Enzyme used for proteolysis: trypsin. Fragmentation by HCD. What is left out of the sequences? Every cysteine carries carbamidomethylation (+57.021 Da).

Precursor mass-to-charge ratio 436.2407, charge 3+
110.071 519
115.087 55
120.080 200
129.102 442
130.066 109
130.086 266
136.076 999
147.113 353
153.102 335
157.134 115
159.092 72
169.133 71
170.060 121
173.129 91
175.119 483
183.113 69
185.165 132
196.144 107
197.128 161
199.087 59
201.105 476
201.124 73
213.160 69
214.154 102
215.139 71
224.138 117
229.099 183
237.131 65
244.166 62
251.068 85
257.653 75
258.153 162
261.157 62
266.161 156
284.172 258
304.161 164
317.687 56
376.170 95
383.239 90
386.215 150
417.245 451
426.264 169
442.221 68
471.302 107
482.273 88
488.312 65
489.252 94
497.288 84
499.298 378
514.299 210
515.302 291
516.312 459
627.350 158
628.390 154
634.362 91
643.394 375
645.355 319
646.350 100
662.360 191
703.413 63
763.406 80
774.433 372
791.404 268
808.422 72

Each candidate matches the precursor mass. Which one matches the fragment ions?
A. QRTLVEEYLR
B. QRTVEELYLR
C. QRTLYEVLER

Choice C, QRTLYEVLER.

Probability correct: 99%
Annotated peaks: 136.076 imm Y; 175.119 y(1)+; 304.161 y(2)+; 386.215 b(3)+; 417.245 y(3)+; 471.302 a(4)+; 482.273 b(4)-NH3+; 499.298 b(4)+; 516.312 y(4)+; 627.350 y(5)-H2O+; 634.362 a(5)+; 645.355 y(5)+; 662.360 b(5)+; 763.406 a(6)+; 791.404 b(6)+; 808.422 y(6)+